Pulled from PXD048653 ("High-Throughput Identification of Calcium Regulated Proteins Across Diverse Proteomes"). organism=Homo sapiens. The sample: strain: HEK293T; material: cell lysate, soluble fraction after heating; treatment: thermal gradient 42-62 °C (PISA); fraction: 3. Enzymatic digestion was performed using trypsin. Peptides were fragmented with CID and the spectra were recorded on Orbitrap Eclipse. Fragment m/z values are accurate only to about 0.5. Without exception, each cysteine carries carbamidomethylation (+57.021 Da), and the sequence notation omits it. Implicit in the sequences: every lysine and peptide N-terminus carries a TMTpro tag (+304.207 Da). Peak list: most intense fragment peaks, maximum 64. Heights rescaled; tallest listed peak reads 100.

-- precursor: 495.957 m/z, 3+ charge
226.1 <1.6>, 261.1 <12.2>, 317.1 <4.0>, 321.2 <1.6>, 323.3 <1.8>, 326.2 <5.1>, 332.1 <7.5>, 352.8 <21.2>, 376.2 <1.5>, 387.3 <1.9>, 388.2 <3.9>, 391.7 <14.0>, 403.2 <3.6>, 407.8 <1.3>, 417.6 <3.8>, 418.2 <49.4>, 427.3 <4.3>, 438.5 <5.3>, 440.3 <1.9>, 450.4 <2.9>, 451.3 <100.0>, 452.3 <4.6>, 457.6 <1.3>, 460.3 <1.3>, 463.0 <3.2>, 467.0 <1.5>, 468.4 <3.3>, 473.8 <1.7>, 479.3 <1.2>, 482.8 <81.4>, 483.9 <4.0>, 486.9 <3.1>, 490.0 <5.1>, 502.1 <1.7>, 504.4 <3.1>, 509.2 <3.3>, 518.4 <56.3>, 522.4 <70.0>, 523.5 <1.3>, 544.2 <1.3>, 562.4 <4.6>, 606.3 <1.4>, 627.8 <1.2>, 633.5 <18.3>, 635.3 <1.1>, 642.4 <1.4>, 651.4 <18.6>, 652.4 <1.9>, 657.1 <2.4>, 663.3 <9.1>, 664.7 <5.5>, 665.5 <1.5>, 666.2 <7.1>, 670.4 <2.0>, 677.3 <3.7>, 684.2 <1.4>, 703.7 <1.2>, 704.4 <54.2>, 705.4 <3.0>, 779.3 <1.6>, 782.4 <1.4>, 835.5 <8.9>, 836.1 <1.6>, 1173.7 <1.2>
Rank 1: ASVAAMEAK (0.99)
Elemental formula: C52[13C]14H114N12[15N]4O19S
Share of listed intensity explained: 81%
Bond coverage: 6 of 8
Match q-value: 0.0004
Protein match: TP53-binding protein 1 (TP53BP1, Q12888)
Organism: Homo sapiens
Precursor neutral mass: 1484.849 Da
Assignments:
451.3: y1
482.8: b7++
522.4: y2
518.4: b8++
704.4: b5
418.2: b6++
352.8: b5++
651.4: y3
633.5: b4
391.7: y4++
835.5: b6
490.0: precursor-H2O+++
326.2: y3++
562.4: b3
452.3: y1 13C
427.3: y5++
463.0: y6++
504.4: y2-H2O
705.4: b5 13C
652.4: y3 13C
782.4: y4
523.5: y2 13C